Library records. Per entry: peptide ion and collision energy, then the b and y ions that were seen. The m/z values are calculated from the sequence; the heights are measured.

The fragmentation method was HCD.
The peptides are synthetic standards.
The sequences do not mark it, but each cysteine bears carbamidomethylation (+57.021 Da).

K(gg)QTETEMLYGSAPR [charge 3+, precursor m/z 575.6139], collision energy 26
175.119 2 <y1> | 272.172 4 <y2> | 325.666 18 <y6 2+> | 343.209 5 <y3> | 371.204 2 <b2> | 382.208 3 <y7 2+> | 416.196 4 <b6 2+> | 430.241 18 <y4> | 447.729 2 <y8 2+> | 472.251 2 <b3> |
481.716 8 <b7 2+> | 487.262 100 <y5> | 538.258 7 <b8 2+> | 601.294 3 <b4> | 619.790 1 <b9 2+> | 650.326 100 <y6> | 702.342 4 <b5> | 763.410 19 <y7> | 831.384 38 <b6> | 894.450 4 <y8> |
962.425 53 <b7> | 1075.509 31 <b8>

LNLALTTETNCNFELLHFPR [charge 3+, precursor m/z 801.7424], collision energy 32
175.119 27 <y1> | 228.134 100 <b2> | 272.172 38 <y2> | 341.218 42 <b3> | 412.255 16 <b4> | 419.240 35 <y3> | 556.299 41 <y4> | 669.383 25 <y5> | 723.851 7 <y11 2+> | 774.375 14 <y12 2+> |
782.467 15 <y6> | 838.896 8 <y13 2+> | 889.420 10 <y14 2+> | 911.510 14 <y7> | 939.944 17 <y15 2+> | 996.486 10 <y16 2+> | 1032.004 8 <y17 2+> | 1058.578 10 <y8> | 1088.546 6 <y18 2+> | 1172.621 13 <y9> |
1332.652 11 <y10> | 1446.695 10 <y11> | 1547.742 9 <y12>

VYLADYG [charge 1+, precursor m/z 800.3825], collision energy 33
239.103 17 <y2> | 263.139 100 <b2> | 354.130 4 <y3> | 376.223 30 <b3> | 425.167 2 <y4> | 447.260 4 <b4> | 538.251 2 <y5> | 562.287 5 <b5>

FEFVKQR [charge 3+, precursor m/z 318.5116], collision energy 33
175.119 62 <y1> | 216.140 4 <y3 2+> | 265.674 8 <y4 2+> | 277.118 17 <b2> | 303.178 53 <y2> | 339.208 6 <y5 2+> | 431.272 100 <y3> | 530.341 66 <y4> | 677.409 7 <y5>

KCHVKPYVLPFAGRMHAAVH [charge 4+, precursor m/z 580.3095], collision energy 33
156.077 100 <y1> | 255.145 9 <y2> | 289.133 4 <b2> | 326.182 3 <y3> | 327.181 4 <b5 2+> | 375.708 1 <b6 2+> | 397.219 3 <y4> | 398.538 11 <y11 3+> | 426.192 3 <b3> | 436.233 1 <y12 3+> |
439.724 1 <y8 2+> | 457.239 5 <b7 2+> | 475.243 4 <y9 2+> | 506.773 7 <b8 2+> | 525.260 11 <b4> | 548.777 6 <y10 2+> | 555.961 3 <y15 3+> | 563.315 9 <b9 2+> | 597.303 34 <y11 2+> | 653.355 4 <b5> |
653.846 7 <y12 2+> | 665.019 1 <b17 3+> | 677.368 2 <y18 3+> | 703.380 4 <y13 2+> | 784.911 2 <y14 2+> | 833.438 3 <y15 2+> | 913.471 1 <b7> | 1012.540 2 <b8> | 1125.624 1 <b9> | 1193.600 2 <y11>

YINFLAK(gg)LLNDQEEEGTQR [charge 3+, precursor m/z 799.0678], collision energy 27
175.119 13 <y1> | 277.155 60 <b2> | 303.178 10 <y2> | 391.198 59 <b3> | 404.225 8 <y3> | 461.247 45 <y4> | 488.720 4 <y8 2+> | 538.266 37 <b4> | 546.234 2 <y9 2+> | 590.289 34 <y5> |
603.255 9 <y10 2+> | 651.350 14 <b5> | 659.797 10 <y11 2+> | 710.385 3 <b11 2+> | 716.339 12 <y12 2+> | 719.332 49 <y6> | 722.387 10 <b6> | 837.408 49 <y13 2+> | 848.374 49 <y7> | 872.927 90 <y14 2+> |
929.469 64 <y15 2+> | 964.525 11 <b7> | 976.433 27 <y8> | 1003.003 38 <y16 2+> | 1060.024 100 <y17 2+> | 1077.609 9 <b8> | 1091.460 34 <y9> | 1116.566 7 <y18 2+> | 1190.693 7 <b9> | 1205.503 60 <y10> |
1318.587 32 <y11> | 1431.671 26 <y12> | 1673.809 4 <y13> | 1744.846 2 <y14>

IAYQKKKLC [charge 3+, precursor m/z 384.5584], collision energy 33
179.048 100 <y1> | 185.128 10 <b2> | 292.133 38 <y2> | 402.742 13 <y6 2+> | 420.228 45 <y3> | 430.771 7 <b7 2+> | 484.273 49 <y7 2+> | 519.792 94 <y8 2+> | 548.323 50 <y4> | 676.417 73 <y5> |
804.476 18 <y6> | 860.535 8 <b7>

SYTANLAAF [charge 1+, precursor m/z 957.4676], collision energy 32
237.123 22 <y2> | 251.103 44 <b2> | 352.150 74 <b3> | 537.230 48 <b5> | 650.314 100 <b6> | 721.352 41 <b7>